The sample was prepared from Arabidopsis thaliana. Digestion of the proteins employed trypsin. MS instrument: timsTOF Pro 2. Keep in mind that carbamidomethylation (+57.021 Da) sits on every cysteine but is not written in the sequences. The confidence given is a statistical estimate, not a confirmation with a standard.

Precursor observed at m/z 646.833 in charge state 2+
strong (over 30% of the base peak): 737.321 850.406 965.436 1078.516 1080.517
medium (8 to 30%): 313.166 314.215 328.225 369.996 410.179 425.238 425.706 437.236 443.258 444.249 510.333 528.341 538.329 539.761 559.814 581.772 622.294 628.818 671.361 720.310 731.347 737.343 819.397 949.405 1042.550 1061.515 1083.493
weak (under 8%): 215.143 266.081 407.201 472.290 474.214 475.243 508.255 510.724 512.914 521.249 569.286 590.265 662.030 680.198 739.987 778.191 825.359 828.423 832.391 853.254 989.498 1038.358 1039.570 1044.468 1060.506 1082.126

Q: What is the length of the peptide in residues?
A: Length: 11 residues.

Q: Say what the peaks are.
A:
b2 215.143
b3 328.225
y3 407.201
b4-H2O 425.238
y7^2+ 425.706
b4 443.258
y8-H2O^2+ 474.214
y4 508.255
b5-H2O 538.329
y9^2+ 539.761
y5 622.294
b6 671.361
y6-NH3 720.310
y6 737.321
y7-H2O 832.391
y7 850.406
y8 965.436
b9 1042.550
y9-H2O 1060.506
y9-H2O isotope 1061.515
y9 1078.516

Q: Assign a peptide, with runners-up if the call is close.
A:
1. TLLDIDNTRMT (99%)

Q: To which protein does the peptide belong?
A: Keratin, type I cytoskeletal 9 (KRT9, P35527, Homo sapiens), residues 225 to 235.